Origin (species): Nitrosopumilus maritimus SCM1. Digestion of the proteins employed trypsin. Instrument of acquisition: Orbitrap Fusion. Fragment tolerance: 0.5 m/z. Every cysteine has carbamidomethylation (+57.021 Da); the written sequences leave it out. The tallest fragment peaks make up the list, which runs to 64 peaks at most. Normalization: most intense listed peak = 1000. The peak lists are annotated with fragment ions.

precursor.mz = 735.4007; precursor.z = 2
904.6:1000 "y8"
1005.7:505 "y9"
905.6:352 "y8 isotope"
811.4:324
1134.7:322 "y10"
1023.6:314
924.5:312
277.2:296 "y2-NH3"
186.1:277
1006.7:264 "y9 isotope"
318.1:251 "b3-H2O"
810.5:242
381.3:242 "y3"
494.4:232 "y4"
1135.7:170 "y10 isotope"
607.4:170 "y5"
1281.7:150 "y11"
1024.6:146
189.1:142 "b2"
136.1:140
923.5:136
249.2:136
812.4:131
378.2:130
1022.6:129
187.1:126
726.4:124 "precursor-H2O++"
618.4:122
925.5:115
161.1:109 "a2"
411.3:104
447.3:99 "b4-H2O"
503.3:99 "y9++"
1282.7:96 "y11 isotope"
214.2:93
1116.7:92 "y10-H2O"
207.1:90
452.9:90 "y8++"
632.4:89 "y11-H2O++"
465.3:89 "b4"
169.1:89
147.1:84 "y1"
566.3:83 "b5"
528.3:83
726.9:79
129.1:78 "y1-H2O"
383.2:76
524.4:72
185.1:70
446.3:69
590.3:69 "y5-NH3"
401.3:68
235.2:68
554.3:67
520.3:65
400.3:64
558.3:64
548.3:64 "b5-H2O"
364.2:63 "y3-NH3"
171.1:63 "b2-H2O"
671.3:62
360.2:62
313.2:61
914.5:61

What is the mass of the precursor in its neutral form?
1468.787 Da, which is the difference m/z − 1.00728 multiplied by 2.

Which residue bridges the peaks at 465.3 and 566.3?
Spacing 101.0 -> threonine (T), residue mass 101.0.

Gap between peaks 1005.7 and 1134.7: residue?
With a residue mass of 129.0, glutamate (E) matches the gap of 129.0.

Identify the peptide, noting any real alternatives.
TSFETPTVLISFK (0.99)

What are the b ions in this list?
b2, b4 and b5.

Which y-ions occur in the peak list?
y1, y3, y4, y5, y8, y9, y10 and y11.